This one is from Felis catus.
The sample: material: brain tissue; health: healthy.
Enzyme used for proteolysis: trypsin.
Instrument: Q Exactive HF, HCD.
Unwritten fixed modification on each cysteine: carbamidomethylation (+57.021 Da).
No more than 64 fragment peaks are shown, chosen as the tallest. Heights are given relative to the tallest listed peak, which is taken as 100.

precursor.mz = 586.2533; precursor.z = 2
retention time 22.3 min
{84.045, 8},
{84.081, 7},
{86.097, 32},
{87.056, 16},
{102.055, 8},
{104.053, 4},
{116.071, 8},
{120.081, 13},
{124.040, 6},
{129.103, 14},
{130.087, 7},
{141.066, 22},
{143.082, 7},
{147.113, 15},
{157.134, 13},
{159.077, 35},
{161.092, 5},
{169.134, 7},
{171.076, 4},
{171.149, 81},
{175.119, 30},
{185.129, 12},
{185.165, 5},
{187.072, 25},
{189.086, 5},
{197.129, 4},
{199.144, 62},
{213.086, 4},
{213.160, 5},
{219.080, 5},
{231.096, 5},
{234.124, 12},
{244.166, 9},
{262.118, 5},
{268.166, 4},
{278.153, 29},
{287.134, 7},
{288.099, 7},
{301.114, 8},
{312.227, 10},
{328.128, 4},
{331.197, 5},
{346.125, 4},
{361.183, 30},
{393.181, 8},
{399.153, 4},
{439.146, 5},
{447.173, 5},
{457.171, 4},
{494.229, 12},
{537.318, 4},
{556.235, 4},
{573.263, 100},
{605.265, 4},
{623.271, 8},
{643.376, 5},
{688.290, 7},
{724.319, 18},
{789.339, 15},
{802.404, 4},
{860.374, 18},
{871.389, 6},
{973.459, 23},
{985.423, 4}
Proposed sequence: GENFTETDMK
Conf.: very high
Also possible: none close
Modified residues: none
Elemental formula: C48H74N12O20S
Precursor error: +4.9 ppm
Explained intensity: 30%
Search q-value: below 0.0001
Measured neutral mass: 1170.492 Da
Order not shown by the fragments: G1-E2
Assigned peaks:
{84.045, 8} = imm(E-H2O),
{84.081, 7} = imm(K-NH3),
{86.097, 32} = ?,
{87.056, 16} = imm(N),
{102.055, 8} = imm(E),
{104.053, 4} = imm(M),
{116.071, 8} = ?,
{120.081, 13} = imm(F),
{124.040, 6} = ?,
{129.103, 14} = y1-H2O,
{130.087, 7} = y1-NH3,
{141.066, 22} = ?,
{143.082, 7} = ?,
{147.113, 15} = y1,
{157.134, 13} = ?,
{159.077, 35} = a2,
{161.092, 5} = ?,
{169.134, 7} = ?,
{171.076, 4} = ?,
{171.149, 81} = ?,
{175.119, 30} = ?,
{185.129, 12} = ?,
{185.165, 5} = ?,
{187.072, 25} = b2,
{189.086, 5} = ?,
{197.129, 4} = ?,
{199.144, 62} = ?,
{213.086, 4} = ?,
{213.160, 5} = ?,
{219.080, 5} = ?,
{231.096, 5} = ?,
{234.124, 12} = ?,
{244.166, 9} = ?,
{262.118, 5} = ?,
{268.166, 4} = ?,
{278.153, 29} = y2,
{287.134, 7} = ?,
{288.099, 7} = ?,
{301.114, 8} = b3,
{312.227, 10} = ?,
{328.128, 4} = ?,
{331.197, 5} = ?,
{346.125, 4} = int(ETD),
{361.183, 30} = ?,
{393.181, 8} = y3,
{399.153, 4} = ?,
{439.146, 5} = ?,
{447.173, 5} = int(TETD),
{457.171, 4} = ?,
{494.229, 12} = y4,
{537.318, 4} = ?,
{556.235, 4} = ?,
{573.263, 100} = ?,
{605.265, 4} = y5-H2O,
{623.271, 8} = y5,
{643.376, 5} = ?,
{688.290, 7} = ?,
{724.319, 18} = y6,
{789.339, 15} = ?,
{802.404, 4} = ?,
{860.374, 18} = ?,
{871.389, 6} = y7,
{973.459, 23} = ?,
{985.423, 4} = y8
Likely interfering peptide: VVLATDPDADR [z=2] - y1 175.119, b2 199.144, b3 312.227, y3 361.183, y5 573.263, y6 688.290, y7 789.339, y8 860.374, y9 973.459